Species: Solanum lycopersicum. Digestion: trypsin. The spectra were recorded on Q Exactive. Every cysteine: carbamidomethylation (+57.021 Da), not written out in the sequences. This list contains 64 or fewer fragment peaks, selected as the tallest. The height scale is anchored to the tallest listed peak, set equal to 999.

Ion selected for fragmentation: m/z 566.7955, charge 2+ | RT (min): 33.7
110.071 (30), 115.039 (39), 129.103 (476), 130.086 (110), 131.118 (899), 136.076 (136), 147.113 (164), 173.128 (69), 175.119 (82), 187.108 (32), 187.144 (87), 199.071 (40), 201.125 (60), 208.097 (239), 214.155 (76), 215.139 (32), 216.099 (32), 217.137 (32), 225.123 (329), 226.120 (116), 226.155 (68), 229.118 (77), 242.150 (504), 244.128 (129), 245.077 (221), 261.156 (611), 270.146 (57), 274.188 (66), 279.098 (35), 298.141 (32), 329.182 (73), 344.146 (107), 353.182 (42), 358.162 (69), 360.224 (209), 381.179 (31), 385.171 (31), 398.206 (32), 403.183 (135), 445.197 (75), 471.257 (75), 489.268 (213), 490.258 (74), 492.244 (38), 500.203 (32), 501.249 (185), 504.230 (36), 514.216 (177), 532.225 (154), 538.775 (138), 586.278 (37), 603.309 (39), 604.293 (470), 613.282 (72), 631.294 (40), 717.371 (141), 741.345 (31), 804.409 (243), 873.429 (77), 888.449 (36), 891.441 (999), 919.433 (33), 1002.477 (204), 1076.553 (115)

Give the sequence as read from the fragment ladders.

The precursor ion (m/z 566.7955, charge 2+) has a neutral mass of 1131.576 Da.

y series | from C-terminus | start H2O + H+ (19.018):
y1 147.113: +128.095 = K
y2 261.156: +114.043 = N
y3 360.224: +99.068 = V
y4 489.268: +129.044 = E
y5 604.293: +115.025 = D
y6 717.371: +113.078 = L/I
y7 804.409: +87.038 = S
y8 891.441: +87.032 = S
Delta (MH+ - last y): 241.14 = a gap that could be L/I + Q

b series (read from the N-terminus; start 1.007, a proton):
b2 242.150: +241.143 = a gap that could be L/I + Q
b3 329.182: +87.032 = S

These steps get as far as [gap 241.143]SSLDEVNK, leaving the gaps open. L is written for L/I.

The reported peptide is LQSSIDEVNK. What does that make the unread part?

241.143: LQ, 241.143 by calculation
Peptide mass: 1131.577 Da (calculated).

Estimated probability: 99%
Ion assignments:
y1-H2O: 129.10
y1-NH3: 130.09
y1: 147.11
SI-CO internal: 173.13
SI internal: 201.13
a2: 214.16
QS internal: 216.10
b2-NH3: 225.12
ID internal: 229.12
b2: 242.15
y2-NH3: 244.13
DE internal: 245.08
y2: 261.16
b3: 329.18
DEV internal: 344.15
IDE internal: 358.16
y3: 360.22
b4-H2O: 398.21
SSID internal: 403.18
y4-H2O: 471.26
y4: 489.27
y9-H2O 2+: 501.25
y5-H2O: 586.28
y5: 604.29
y6: 717.37
y7: 804.41
y8-H2O: 873.43
y8: 891.44
y9-NH3: 1002.48